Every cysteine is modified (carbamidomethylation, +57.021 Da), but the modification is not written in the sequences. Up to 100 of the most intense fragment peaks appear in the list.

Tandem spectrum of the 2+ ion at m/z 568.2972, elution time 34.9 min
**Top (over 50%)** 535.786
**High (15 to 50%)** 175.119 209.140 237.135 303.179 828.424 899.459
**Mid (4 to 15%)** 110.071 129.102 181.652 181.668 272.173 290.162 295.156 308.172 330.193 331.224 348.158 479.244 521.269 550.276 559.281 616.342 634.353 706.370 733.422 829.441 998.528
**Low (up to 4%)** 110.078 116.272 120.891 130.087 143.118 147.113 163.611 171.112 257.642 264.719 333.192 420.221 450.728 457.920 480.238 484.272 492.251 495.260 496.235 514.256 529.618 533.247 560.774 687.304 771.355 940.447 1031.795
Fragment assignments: y1 175.119, y2 303.179, y5 616.342, y7 828.424, y8 899.459, y9 998.528, b2 237.135, b3 308.172, b3-H2O 290.162, a2 209.140, imm H 110.071
Shortlist:
1. HVAPDVVDQR	0.99
Calculated monoisotopic mass: 1134.5782 Da
Error: +1.5 ppm
Share of listed intensity explained: 38%
Cleavages seen: 6 of 9
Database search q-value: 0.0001
Species: Mycobacterium tuberculosis
Observed mass: 1134.580 Da
Stretches of unproven order: P4-D5, V6-D8

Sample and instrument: The sample comes from Mycobacterium tuberculosis H37Rv. Proteins were cut into peptides with trypsin. Instrument = Orbitrap Eclipse.